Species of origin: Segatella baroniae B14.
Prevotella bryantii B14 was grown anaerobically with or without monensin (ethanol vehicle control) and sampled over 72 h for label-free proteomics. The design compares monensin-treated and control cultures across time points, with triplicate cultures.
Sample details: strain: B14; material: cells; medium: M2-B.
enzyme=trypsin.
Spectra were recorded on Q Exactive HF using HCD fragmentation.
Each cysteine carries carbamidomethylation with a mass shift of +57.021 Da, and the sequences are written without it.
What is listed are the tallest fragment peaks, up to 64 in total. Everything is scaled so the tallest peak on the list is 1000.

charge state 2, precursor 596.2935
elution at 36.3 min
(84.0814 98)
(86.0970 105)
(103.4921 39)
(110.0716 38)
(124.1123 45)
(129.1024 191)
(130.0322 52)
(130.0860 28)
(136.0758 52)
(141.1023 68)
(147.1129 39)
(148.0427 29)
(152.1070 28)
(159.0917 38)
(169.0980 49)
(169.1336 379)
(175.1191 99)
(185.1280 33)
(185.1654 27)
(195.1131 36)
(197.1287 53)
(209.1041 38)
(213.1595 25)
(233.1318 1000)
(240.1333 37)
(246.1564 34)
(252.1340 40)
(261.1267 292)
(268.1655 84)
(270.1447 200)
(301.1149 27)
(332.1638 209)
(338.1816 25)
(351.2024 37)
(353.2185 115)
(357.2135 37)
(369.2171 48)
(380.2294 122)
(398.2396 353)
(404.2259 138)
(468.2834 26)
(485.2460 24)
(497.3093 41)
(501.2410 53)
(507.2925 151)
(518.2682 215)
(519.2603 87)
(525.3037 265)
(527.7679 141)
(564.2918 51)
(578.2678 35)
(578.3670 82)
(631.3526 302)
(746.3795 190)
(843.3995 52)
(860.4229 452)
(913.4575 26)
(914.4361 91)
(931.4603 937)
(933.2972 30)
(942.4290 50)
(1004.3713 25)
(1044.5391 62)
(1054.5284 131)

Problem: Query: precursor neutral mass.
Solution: With 1.00728 as the proton mass, (m/z − 1.00728) × 2 = 1190.572 Da.

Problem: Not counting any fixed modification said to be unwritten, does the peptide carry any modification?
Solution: Yes - oxidation on M1.

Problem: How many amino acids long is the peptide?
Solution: The peptide has 11 residues.

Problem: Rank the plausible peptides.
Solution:
1) M[+15.9949]IANDLNGTAR: 0.99

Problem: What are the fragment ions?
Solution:
imm. L/I: 86.0970
y1+: 175.1191
internal IA: 185.1280
b2-CH4SO+: 197.1287
a2+: 233.1318
y2+: 246.1564
b2+: 261.1267
b3-CH4SO+: 268.1655
internal AND: 301.1149
b3+: 332.1638
y4+: 404.2259
y5-NH3+: 501.2410
y5+: 518.2682
parent-CH4SO++: 564.2918
y6+: 631.3526
y7+: 746.3795
y8-NH3+: 843.3995
y8+: 860.4229
y9-H2O+: 913.4575
y9-NH3+: 914.4361
y9+: 931.4603
y10+: 1044.5391